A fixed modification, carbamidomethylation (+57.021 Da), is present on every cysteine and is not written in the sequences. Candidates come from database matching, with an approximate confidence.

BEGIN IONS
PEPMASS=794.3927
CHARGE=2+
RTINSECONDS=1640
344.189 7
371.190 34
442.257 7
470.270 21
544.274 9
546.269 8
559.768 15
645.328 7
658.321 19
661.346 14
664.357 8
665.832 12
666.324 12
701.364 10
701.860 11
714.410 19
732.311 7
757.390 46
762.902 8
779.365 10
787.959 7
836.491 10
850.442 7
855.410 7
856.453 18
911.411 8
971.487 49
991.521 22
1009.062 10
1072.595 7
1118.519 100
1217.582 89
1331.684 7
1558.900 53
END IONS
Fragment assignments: 371.190 is b4; 544.274 is y4; 559.768 is y9^2; 658.321 is y5; 665.832 is y11^2; 701.364 is y12^2; 701.860 is y12^2 isotope; 732.311 is b7; 757.390 is y6; 856.453 is y7; 971.487 is y8; 1118.519 is y9; 1217.582 is y10
ID: DAALVM[+15.9949]DVVNSFYK (prob. 0.99)
Mods: oxidation on M6
Monoisotopic mass: 1586.7650 Da
Mass error: +3.7 ppm
Share of listed intensity explained: 62%
Bond coverage: 9 of 13
Observed mass: 1586.771 Da
Order not fixed by the main ion series: D1-A2, S11-K14

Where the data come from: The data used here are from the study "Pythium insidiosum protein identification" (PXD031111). Source organism: Pythium sp. PV So7. Digestion protease: trypsin. Run on Bruker Daltonics micrOTOF series.